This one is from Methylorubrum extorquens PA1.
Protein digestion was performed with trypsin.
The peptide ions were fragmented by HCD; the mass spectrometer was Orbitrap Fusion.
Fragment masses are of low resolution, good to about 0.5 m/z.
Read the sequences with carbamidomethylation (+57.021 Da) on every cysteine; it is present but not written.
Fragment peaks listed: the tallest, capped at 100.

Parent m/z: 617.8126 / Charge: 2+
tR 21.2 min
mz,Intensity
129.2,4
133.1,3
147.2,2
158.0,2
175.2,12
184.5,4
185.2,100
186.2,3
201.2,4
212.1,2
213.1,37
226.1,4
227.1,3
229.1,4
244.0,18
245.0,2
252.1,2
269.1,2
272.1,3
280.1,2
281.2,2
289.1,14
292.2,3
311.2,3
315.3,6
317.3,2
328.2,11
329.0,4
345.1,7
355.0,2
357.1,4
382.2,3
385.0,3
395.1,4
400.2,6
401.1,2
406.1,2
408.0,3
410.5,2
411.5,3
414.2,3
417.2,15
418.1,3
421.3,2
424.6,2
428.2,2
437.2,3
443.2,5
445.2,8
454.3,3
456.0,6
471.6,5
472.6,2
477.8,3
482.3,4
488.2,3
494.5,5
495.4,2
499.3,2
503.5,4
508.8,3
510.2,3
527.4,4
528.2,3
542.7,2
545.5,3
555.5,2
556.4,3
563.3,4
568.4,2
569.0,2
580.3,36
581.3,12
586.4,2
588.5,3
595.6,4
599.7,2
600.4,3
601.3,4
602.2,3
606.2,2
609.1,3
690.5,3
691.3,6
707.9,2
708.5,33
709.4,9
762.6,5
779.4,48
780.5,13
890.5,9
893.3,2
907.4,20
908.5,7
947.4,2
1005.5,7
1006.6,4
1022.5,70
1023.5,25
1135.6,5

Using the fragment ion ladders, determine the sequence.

The precursor ion (m/z 617.8126, charge 2+) has a neutral mass of 1233.611 Da.

y series, read from the C-terminus, starting from water plus a proton (19.018):
y1 175.2: +156.2 = R
y2 289.1: +113.9 = N
y3 417.2: +128.1 = K/Q
y4 580.3: +163.1 = Y
y5 708.5: +128.2 = K/Q
y6 779.4: +70.9 = A
y7 907.4: +128.0 = K/Q
y8 1022.5: +115.1 = D
y9 1135.6: +113.1 = L/I
Last y -> MH+ (whole peptide): 99.0 = V

The b ions, taken from the N-terminus, build up from a proton (1.007):
b2 213.1: +212.1 = a gap that fits D + P, or L/I + V (order open)
b3 328.2: +115.1 = D
b5 527.4: +199.2 = a gap that fits A + K/Q (order open)

VIDQAQYQNR is the matched peptide, and its calculated mass is 1233.610 Da. The mass differences alone cannot distinguish L from I or K from Q.

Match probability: 0.99
Assigned peaks: {"175.2": "y1", "289.1": "y2", "417.2": "y3", "580.3": "y4", "708.5": "y5", "779.4": "y6", "907.4": "y7", "1022.5": "y8", "1135.6": "y9", "213.1": "b2", "328.2": "b3", "527.4": "b5", "400.2": "y3-NH3", "563.3": "y4-NH3", "691.3": "y5-NH3", "1005.5": "y8-NH3", "510.2": "b5-NH3", "185.2": "a2", "428.2": "a4", "418.1": "y3 isotope", "581.3": "y4 isotope", "709.4": "y5 isotope", "780.5": "y6 isotope", "908.5": "y7 isotope", "1006.6": "y8-NH3 isotope", "1023.5": "y8 isotope"}